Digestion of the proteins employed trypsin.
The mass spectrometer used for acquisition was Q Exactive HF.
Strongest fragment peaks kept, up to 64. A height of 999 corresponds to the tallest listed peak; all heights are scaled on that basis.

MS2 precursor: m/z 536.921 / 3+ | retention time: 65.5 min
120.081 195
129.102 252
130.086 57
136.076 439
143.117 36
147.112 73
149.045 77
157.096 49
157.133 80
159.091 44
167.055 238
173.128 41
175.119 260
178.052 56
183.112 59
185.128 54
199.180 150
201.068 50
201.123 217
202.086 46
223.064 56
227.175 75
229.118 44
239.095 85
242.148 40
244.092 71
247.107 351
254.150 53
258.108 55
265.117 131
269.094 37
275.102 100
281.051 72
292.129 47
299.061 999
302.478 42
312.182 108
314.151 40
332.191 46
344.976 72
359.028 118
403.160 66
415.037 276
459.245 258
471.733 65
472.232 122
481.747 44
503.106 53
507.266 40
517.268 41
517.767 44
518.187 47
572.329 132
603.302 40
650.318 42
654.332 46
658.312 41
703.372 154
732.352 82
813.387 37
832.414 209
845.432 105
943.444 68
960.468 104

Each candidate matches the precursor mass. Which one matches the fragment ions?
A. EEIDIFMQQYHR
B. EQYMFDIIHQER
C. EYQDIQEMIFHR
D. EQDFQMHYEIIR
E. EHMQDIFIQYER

The answer is C. In terms of matched b and y ions, the counts are 3 for A, 2 for B, 7 for C, 2 for D and 1 for E.

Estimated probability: 99%
Matched peaks: imm Y (136.076) | y1 (175.119) | y3 (459.245) | y6 (832.414) | imm F (120.081) | y5 (703.372) | y4 (572.329) | a2 (265.117) | y7-17(2+) (472.232) | y2 (312.182) | y7 (960.468) | b2-18 (275.102) | y7-17 (943.444) | b3-18 (403.160) | y7-18(2+) (471.733) | b4-18 (518.187) | y10-17(2+) (650.318)